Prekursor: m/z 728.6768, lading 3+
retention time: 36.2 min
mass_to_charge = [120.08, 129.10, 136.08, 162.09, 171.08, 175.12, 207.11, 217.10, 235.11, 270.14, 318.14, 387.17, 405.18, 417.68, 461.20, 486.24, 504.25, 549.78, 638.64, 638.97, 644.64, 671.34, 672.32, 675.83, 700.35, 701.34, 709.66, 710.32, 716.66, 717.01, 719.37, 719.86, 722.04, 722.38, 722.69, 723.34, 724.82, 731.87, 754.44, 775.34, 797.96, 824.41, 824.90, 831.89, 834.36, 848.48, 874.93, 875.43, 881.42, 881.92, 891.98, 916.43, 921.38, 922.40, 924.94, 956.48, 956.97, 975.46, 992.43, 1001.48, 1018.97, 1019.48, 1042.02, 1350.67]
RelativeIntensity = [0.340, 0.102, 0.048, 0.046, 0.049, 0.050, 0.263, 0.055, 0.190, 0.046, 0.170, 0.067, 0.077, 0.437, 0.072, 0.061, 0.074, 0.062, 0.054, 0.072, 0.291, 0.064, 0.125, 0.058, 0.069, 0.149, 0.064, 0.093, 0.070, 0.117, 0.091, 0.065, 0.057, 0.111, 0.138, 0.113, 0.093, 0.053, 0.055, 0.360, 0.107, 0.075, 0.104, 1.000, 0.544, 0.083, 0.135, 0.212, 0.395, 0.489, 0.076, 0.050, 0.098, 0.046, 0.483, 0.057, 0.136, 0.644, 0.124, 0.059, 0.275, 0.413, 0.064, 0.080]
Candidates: {"FSTSVLTRAGGDASPC[Carbamidomethyl]SWER": 0.99}
Formula: C92H142N28O32S
Precursor error: +0.9 ppm
Bond coverage: 11 of 19
Precursor neutral mass: 2183.009 Da
Order not fixed by the main ion series: R8-D12, P15-E19
Explained peaks: Imm-F at 120.08; y1+ at 175.12; a2+ at 207.11; b2-H2O+ at 217.10; b2+ at 235.11; b3-H2O+ at 318.14; b4-H2O+ at 405.18; y6++ at 417.68; y7++ at 461.20; b5-H2O+ at 504.25; b14++ at 675.83; y13++ at 724.82; y14++ at 775.34; y15++ at 831.89; y6+ at 834.36; y16++ at 881.42; y16++ iso1 at 881.92; y17-NH3++ at 916.43; y7+ at 921.38; y17++ at 924.94; y18++ at 975.46; y8+ at 992.43; y19++ at 1018.97; y19++ iso1 at 1019.48; b14+ at 1350.67

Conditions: Recorded for this sample: run type: standard. Fragmentation = HCD. These are synthetic peptides, not a digest.